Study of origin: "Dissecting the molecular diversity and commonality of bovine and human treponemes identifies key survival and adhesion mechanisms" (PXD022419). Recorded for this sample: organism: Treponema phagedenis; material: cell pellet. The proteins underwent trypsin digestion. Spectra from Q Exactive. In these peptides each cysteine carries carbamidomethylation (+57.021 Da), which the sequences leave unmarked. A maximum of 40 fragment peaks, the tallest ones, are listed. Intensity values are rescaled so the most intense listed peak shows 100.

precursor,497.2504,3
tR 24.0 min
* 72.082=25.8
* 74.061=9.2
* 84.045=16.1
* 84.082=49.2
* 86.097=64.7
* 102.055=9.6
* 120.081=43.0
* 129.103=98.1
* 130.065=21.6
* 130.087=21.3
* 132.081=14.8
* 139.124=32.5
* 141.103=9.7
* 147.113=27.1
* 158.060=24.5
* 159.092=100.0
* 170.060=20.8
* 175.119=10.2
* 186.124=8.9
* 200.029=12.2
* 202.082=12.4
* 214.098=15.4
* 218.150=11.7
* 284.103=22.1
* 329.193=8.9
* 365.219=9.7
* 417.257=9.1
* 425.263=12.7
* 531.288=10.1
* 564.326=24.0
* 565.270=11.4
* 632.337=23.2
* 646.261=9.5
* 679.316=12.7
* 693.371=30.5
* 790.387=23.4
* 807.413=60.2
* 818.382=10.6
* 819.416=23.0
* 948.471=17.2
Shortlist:
1. KCNNELVTTTPGR - good
Monoisotopic mass: 1488.7355 Da
Matched intensity: 24%
Precursor neutral mass: 1488.729 Da
Residues whose order the peaks leave open: K1-E5, L6-V7, P11-G12
Annotation: 72.082 immonium V, 74.061 immonium T, 84.045 immonium E-H2O, 84.082 immonium K-NH3, 86.097 immonium L/I, 102.055 immonium E, 175.119 y1, 329.193 y3, 531.288 y5, 632.337 y6, 646.261 b5
Further peaks fit a co-eluting peptide: WNEFNRK, charge 2, m/z 497.25; its peaks: 147.113 y1, 417.257 y3, 564.326 y4, 693.371 y5, 807.413 y6